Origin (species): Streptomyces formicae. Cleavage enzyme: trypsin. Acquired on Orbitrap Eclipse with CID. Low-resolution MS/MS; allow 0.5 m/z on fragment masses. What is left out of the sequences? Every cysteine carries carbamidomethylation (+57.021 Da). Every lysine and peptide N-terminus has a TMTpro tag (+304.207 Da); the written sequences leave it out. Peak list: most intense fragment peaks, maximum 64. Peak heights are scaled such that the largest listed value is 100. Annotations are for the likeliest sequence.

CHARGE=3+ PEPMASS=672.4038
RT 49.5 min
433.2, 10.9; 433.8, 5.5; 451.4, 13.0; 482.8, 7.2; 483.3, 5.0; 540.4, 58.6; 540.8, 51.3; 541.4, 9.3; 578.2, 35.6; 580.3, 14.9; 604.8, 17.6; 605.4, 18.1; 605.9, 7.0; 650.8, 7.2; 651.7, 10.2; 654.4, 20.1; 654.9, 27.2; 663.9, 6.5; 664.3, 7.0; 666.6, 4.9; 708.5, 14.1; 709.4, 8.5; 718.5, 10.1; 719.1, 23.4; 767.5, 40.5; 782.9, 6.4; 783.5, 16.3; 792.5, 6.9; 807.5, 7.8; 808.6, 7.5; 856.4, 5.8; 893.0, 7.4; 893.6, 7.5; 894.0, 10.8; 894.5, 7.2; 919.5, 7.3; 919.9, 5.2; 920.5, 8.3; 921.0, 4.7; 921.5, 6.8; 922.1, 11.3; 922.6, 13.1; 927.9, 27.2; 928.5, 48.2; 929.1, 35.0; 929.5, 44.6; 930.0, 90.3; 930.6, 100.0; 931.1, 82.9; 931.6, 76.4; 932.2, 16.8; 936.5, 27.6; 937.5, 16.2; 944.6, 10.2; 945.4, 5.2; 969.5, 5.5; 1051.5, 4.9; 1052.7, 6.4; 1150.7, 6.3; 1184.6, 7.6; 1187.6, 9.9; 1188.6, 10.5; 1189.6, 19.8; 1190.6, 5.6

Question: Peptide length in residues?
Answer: Number of residues: 9.

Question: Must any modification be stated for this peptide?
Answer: No modifications to list.

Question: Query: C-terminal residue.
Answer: K, that is, lysine.

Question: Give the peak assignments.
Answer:
y1+ +K	451.4
y2+ +E	580.3
y3+ +Q	708.5
y4+ +V	807.5
y5+ +E	936.5
y6+ +D	1051.5
y7+ +V	1150.7
b3++ +QKV	482.8
b4++ +D	540.4
b5++ +E	604.8
b6++ +V	654.4
b7++ +Q	718.5
y3+ M+1	709.4
y5+ M+1	937.5

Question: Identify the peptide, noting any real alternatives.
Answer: QKVDEVQEK
Probability: 0.99